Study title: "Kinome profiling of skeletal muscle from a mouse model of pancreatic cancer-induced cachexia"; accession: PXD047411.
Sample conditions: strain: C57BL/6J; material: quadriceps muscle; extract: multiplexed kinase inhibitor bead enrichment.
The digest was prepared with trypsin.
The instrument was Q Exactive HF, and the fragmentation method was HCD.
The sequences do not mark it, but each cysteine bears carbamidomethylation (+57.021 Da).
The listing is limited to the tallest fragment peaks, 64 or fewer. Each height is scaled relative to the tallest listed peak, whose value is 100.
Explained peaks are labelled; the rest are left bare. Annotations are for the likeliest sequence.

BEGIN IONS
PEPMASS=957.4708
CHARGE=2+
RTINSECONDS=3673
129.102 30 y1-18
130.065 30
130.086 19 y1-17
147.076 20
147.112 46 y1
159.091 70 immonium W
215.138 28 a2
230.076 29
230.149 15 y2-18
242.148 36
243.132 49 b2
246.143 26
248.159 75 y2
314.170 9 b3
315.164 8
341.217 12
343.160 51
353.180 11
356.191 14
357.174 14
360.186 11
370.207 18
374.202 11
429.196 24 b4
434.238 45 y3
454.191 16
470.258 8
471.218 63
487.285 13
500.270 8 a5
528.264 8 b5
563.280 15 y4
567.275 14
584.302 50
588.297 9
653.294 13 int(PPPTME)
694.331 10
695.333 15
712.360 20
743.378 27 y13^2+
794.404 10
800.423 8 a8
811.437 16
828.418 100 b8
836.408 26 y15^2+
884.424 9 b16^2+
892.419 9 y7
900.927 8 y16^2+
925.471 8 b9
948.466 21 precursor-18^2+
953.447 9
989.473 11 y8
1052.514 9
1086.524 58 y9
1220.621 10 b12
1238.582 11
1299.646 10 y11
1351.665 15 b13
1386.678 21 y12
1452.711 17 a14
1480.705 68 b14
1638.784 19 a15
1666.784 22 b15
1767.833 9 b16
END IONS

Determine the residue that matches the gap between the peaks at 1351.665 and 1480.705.
Observed difference: 129.040. Matching residue: glutamate (E). Residue mass: 129.043.

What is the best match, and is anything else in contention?
LEADVSGRPPPTMEWTK (confidence 99%)

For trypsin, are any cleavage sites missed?
None were missed.

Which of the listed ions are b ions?
b2, b3, b4, b5, b8, b9, b12, b13, b14, b15 and b16.

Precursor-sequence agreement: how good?
Compared with the calculated m/z (957.4749), the error amounts to -4.3 ppm.